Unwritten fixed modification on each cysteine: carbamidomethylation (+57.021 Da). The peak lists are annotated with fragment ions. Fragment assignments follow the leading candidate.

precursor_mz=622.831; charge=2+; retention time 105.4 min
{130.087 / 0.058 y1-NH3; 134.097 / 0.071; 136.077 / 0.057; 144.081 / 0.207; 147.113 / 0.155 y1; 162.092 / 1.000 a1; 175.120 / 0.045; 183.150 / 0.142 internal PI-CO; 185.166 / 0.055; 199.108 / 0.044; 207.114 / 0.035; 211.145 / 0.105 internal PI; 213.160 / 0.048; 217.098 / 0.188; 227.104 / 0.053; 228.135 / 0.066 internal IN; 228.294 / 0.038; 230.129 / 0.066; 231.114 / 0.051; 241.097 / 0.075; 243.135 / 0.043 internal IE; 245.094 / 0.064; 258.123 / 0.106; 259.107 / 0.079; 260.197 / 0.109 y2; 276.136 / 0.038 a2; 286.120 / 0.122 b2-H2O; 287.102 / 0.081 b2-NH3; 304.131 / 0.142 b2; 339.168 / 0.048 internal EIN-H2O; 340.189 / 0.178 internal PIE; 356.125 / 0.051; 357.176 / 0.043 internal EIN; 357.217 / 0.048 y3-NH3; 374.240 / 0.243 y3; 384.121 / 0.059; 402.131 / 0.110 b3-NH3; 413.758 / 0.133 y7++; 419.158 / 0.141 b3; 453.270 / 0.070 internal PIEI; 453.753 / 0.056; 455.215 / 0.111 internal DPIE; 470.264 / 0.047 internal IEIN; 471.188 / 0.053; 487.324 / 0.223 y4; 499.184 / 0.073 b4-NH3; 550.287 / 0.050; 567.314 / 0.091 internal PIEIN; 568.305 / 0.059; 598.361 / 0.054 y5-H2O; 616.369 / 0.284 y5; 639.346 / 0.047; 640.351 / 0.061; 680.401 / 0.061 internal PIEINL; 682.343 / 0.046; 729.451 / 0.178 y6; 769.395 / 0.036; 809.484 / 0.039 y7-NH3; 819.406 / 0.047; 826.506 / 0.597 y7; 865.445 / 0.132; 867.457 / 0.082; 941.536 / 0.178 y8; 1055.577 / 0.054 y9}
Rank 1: (ac)-FNDPIEINLK
P(correct): 85%
Runners-up: another sequence or form (15%)
Modified residues: acetylation on the N-terminus
Formula: C57H89N13O18
Calculated mass: 1243.6449 Da
Matched intensity: 71%
From protein: 30K protein 24 (101735775, H9B457)
Organism: Bombyx mori
Neutral mass: 1243.647 Da
Order taken from the database: none

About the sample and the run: Species of origin: Bombyx mori. Conditions of this sample: material: whole animal; time: pupa, day 3 post-pupation; stage: pupa. Enzymatic digestion was performed using trypsin. The measurements used Orbitrap Exploris 480 as the mass spectrometer and HCD for fragmentation.